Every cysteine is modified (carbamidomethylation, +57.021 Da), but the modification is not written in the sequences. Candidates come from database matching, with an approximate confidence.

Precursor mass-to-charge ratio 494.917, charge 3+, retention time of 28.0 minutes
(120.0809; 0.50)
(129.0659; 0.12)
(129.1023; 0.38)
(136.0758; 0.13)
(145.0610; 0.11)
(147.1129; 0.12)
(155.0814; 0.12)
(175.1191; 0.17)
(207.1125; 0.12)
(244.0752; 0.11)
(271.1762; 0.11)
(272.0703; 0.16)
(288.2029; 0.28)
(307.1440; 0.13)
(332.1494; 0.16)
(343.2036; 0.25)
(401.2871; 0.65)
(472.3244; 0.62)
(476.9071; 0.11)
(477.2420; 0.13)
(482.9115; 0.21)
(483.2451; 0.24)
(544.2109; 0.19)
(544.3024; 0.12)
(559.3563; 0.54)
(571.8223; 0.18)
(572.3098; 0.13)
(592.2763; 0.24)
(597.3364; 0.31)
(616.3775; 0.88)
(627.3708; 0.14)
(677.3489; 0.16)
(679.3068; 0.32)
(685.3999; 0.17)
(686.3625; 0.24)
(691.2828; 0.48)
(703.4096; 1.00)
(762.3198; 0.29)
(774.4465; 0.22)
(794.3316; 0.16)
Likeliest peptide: ECGKSFASGSALIR (0.99)
Modified residues: only the fixed ones; Molecular formula: C62H103N19O21S; Calculated mass: 1481.7297 Da; Cleavages seen: 10 of 13; Observed mass: 1481.729 Da
Fragment annotation: [(120.08, "imm F"), (145.06, "internal-SG"), (175.12, "y1"), (271.18, "y2-NH3"), (272.07, "b2-H2O"), (288.20, "y2"), (343.20, "y7-H2O++"), (401.29, "y3"), (472.32, "y4"), (559.36, "y5"), (597.34, "y12++"), (616.38, "y6"), (677.35, "y13++"), (685.40, "y7-H2O"), (691.28, "b6-H2O"), (703.41, "y7"), (762.32, "b7-H2O"), (774.45, "y8")]

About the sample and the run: The sample: run type: standard. Precursors were fragmented using HCD. The sample consists of synthetic peptides.